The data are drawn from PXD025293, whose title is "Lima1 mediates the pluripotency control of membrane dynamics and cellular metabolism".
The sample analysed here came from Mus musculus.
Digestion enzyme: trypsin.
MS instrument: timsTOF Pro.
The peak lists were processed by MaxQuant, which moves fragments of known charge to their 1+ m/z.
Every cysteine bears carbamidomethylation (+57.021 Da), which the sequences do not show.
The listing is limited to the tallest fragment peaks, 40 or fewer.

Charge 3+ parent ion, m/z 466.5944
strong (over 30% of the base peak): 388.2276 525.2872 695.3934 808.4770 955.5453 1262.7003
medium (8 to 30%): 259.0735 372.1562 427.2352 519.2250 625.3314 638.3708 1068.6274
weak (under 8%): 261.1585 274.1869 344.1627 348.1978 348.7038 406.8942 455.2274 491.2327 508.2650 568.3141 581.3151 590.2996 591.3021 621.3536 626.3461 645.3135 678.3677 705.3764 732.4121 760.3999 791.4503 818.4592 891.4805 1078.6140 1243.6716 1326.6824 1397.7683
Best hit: VT[Dehydrated]M[Oxidation]LFLGLHNVR, 90%
Molecular formula: C64H104N18O15S
Share of listed intensity explained: 70%
Bonds covered: 8 of 11
From protein: Aspartate--tRNA ligase, cytoplasmic (Dars1, Q922B2)
Residues whose order the peaks leave open: V1-M3, V11-R12
Peak identities: 274.19 [y2], 388.23 [y3], 525.29 [y4], 638.37 [y5], 695.39 [y6], 348.20 [y6 2+], 808.48 [y7], 955.55 [y8], 1068.63 [y9], 590.30 [b5], 760.40 [b7], 508.27 [y4-NH3], 678.37 [y6-NH3], 791.45 [y7-NH3], 732.41 [a7], 1397.77 [precursor], 261.16 [LF internal], 344.16 [T[Dehydrated]M[Oxidation]L internal], 491.23 [T[Dehydrated]M[Oxidation]LF internal]